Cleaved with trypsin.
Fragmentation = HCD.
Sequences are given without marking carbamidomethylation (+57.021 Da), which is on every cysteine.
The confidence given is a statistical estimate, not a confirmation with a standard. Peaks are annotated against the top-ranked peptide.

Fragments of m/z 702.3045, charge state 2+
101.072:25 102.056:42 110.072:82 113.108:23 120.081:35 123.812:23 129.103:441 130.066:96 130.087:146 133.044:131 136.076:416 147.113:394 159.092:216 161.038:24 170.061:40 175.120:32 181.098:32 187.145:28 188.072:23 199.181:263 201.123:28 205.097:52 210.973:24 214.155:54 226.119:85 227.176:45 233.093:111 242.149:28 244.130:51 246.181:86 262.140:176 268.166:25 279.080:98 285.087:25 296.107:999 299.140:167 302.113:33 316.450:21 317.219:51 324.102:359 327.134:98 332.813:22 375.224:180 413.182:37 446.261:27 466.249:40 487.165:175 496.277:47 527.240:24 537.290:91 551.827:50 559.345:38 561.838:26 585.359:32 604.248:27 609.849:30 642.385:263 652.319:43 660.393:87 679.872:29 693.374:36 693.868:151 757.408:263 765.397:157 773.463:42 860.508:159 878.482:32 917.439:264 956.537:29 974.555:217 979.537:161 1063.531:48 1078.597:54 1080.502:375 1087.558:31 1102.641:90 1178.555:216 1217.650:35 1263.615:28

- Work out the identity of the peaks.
  147.113 → y1 +K
262.140 → y2 +D
375.224 → y3 +L
585.359 → y5 +PI
642.385 → y6 +G
757.408 → y7 +N[Deamidated]
917.439 → y8 +C
1080.502 → y9 +Y
324.102 → b2 +CY
487.165 → b3 +Y
129.103 → y1-H2O
130.087 → y1-NH3
244.130 → y2-H2O
133.044 → a1
296.107 → a2
199.181 → int IL-CO
227.176 → int IL
268.166 → int GPI
299.140 → int YY-CO
327.134 → int YY
136.076 → imm Y

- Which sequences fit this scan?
  CYYCN[Deamidated]GPILDK
Reliability: almost certain
Close rivals: none found
Probably co-isolated: WDKNSLTLEAVK, 2+, precursor 702.38. Ions: y2 246.181, b2 302.113, y3 317.219, y4 446.261, y5 559.345, y6 660.393, y8 860.508, y9 974.555, y10 1102.641